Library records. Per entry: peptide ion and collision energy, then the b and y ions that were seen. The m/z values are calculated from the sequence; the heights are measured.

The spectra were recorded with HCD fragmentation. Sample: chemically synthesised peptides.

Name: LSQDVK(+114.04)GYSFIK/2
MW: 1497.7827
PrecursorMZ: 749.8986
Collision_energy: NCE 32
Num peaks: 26
147.113 29 y1
201.123 11 b2
260.197 20 y2
329.182 2 b3
407.265 10 y3
444.209 25 b4
478.764 7 y7(2+)
494.297 28 y4
503.254 1 b8(2+)
528.298 6 y8(2+)
543.277 7 b5
585.811 2 y9(2+)
649.841 4 y10(2+)
657.361 13 y5
693.357 19 y11(2+)
714.382 100 y6
785.415 6 b6
956.520 75 y7
1005.500 3 b8
1055.588 30 y8
1092.532 2 b9
1170.615 54 y9
1239.600 5 b10
1298.674 9 y10
1352.684 2 b11
1385.706 7 y11

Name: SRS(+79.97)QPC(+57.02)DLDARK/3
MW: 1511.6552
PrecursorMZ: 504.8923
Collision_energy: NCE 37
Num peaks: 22
147.113 4 y1
187.629 6 y3(2+)
244.140 17 b2
245.143 5 y4(2+)
270.102 2 b4(2+)
301.685 11 y5(2+)
303.214 5 y2
318.629 6 b5(2+)
359.198 3 y6(2+)
374.251 100 y3
411.139 7 b3
439.213 3 y7(2+)
487.740 14 y8(2+)
489.278 87 y4
539.197 19 b4
602.362 47 y5
636.250 3 b5
717.389 75 y6
796.281 8 b6
877.420 31 y7
911.308 16 b7
974.472 4 y8

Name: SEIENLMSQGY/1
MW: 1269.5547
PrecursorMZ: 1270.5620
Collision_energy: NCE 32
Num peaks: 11
182.081 8 y1
217.082 37 b2
330.166 34 b3
367.161 8 y3
454.193 10 y4
459.209 34 b4
573.251 51 b5
585.234 8 y5
686.336 100 b6
817.376 15 b7
904.408 8 b8

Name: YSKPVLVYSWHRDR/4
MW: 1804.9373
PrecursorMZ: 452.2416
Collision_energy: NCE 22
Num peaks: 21
175.119 4 y1
251.103 2 b2
288.163 2 b5(2+)
340.498 8 y7(3+)
344.705 9 b6(2+)
373.521 10 y8(3+)
385.196 2 y5(2+)
394.239 4 b7(2+)
411.216 3 y9(3+)
428.712 20 y6(2+)
446.247 2 y3
476.590 4 y11(3+)
510.244 100 y7(2+)
519.287 5 b9(2+)
548.299 13 y13(3+)
559.778 63 y8(2+)
575.319 10 b5
616.320 11 y9(2+)
688.403 16 b6
714.381 10 y11(2+)
787.471 2 b7

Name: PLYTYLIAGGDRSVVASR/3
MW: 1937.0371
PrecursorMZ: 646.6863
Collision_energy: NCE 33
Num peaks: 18
175.119 5 y1
211.144 27 b2
333.188 1 y3
374.207 6 b3
387.733 7 y7(2+)
432.257 1 y4
475.255 3 b4
502.268 4 y10(2+)
537.786 9 y11(2+)
594.328 17 y12(2+)
618.357 2 y6
638.318 2 b5
650.870 24 y13(2+)
732.402 28 y14(2+)
751.403 1 b6
782.926 53 y15(2+)
864.457 100 y16(2+)
920.999 31 y17(2+)

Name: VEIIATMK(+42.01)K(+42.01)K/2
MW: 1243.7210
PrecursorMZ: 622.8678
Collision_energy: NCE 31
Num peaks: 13
147.113 3 y1
229.118 100 b2
317.218 18 y2
342.202 39 b3
452.270 2 y7(2+)
455.286 3 b4
487.324 16 y3
618.364 16 y4
719.412 48 y5
790.449 96 y6
903.533 60 y7
1016.617 34 y8
1145.660 4 y9

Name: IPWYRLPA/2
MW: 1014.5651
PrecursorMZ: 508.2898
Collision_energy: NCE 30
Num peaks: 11
187.108 6 y2
211.144 4 b2
358.698 2 b5(2+)
403.221 2 y6(2+)
451.748 100 y7(2+)
456.293 3 y4
619.356 24 y5
716.388 4 b5
805.436 32 y6
829.472 1 b6
902.488 15 y7

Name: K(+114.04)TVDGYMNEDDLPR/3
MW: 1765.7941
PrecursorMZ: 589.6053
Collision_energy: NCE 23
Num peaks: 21
175.119 4 y1
272.172 32 y2
344.193 3 b2
372.680 4 y6(2+)
385.256 12 y3
429.701 17 y7(2+)
443.261 5 b3
455.210 4 b7(2+)
495.221 16 y8(2+)
500.283 27 y4
512.232 6 b8(2+)
558.288 7 b4
576.753 14 y9(2+)
615.310 78 y5
691.780 3 b11(2+)
744.352 30 y6
778.373 100 b6
858.395 62 y7
909.413 46 b7
989.436 9 y8
1023.456 9 b8

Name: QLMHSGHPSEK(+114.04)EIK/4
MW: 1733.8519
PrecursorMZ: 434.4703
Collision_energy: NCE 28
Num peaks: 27
147.113 31 y1
242.150 3 b2
255.628 1 b4(2+)
260.197 40 y2
315.506 2 y7(3+)
389.239 6 y3
396.185 3 b7(2+)
449.547 1 b11(3+)
454.897 15 y11(3+)
472.756 100 y7(2+)
488.227 1 b9(2+)
498.577 15 y12(3+)
510.249 32 b4
530.256 4 b13(3+)
536.272 13 y13(3+)
541.285 6 y8(2+)
552.748 14 b10(2+)
569.796 3 y9(2+)
613.312 22 y10(2+)
631.377 9 y4
654.303 2 b6
673.817 2 b11(2+)
681.842 15 y11(2+)
738.338 2 b12(2+)
760.420 12 y5
847.452 13 y6
944.505 14 y7

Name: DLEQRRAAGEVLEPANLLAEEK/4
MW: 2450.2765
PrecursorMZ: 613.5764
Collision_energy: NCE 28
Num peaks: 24
147.113 7 y1
229.118 2 b2
276.155 3 y2
405.198 2 y3
476.235 11 y4
492.772 26 y9(2+)
563.784 13 b10(2+)
583.967 1 b16(3+)
589.319 16 y5
613.318 100 b11(2+)
613.835 51 y11(2+)
621.662 3 b17(3+)
659.357 8 b18(3+)
669.860 38 b12(2+)
702.403 5 y6
734.381 80 b13(2+)
798.422 2 b6
816.446 13 y7
818.426 12 b15(2+)
827.438 1 y16(2+)
875.448 14 b16(2+)
887.483 3 y8
931.990 3 b17(2+)
984.536 12 y9

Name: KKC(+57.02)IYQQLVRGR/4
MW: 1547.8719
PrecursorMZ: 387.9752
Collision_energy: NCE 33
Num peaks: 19
129.102 19 b2(2+)
175.119 13 y1
194.624 2 y3(2+)
232.140 10 y2
244.159 6 y4(2+)
257.197 3 b2
300.701 19 y5(2+)
340.530 1 y8(3+)
364.730 61 y6(2+)
417.228 4 b3
428.759 100 y7(2+)
474.266 4 y11(3+)
487.310 2 y4
510.291 65 y8(2+)
530.312 3 b4
566.833 8 y9(2+)
600.394 2 y5
646.848 9 y10(2+)
728.453 1 y6

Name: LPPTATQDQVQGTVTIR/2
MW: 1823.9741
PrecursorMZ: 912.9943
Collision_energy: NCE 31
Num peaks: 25
175.119 8 y1
211.144 21 b2
288.203 2 y2
308.197 1 b3
389.251 5 y3
409.245 2 b4
480.282 4 b5
488.319 3 y4
581.329 1 b6
589.367 1 y5
646.388 8 y6
774.447 11 y7
807.926 9 y15(2+)
824.415 1 b8
856.452 100 y16(2+)
873.515 6 y8
952.473 2 b9
1001.574 14 y9
1051.542 1 b10
1116.601 11 y10
1244.659 9 y11
1345.707 16 y12
1416.744 7 y13
1517.792 5 y14
1614.845 37 y15

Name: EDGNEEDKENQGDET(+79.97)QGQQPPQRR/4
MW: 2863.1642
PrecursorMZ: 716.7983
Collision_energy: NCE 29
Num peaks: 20
175.119 18 y1
245.077 26 b2
302.098 9 b3
327.196 41 y5(2+)
391.225 7 y6(2+)
455.254 15 y7(2+)
483.765 88 y8(2+)
545.184 13 b5
547.794 89 y9(2+)
653.384 13 y5
692.647 27 y17(3+)
702.823 20 y11(2+)
730.989 12 y18(3+)
760.336 15 y12(2+)
774.003 23 y19(3+)
788.847 100 y13(2+)
817.017 28 y20(3+)
852.876 12 y14(2+)
874.039 31 y22(3+)
912.381 10 y23(3+)

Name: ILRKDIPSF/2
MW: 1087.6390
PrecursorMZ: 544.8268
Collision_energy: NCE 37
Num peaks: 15
166.086 9 y1
227.175 2 b2
253.118 13 y2
313.703 5 b5(2+)
350.171 22 y3
370.245 3 b6(2+)
383.277 4 b3
418.771 4 b7(2+)
462.287 3 b8(2+)
511.371 3 b4
626.398 100 b5
739.482 24 b6
862.478 2 y7
923.567 2 b8
975.562 2 y8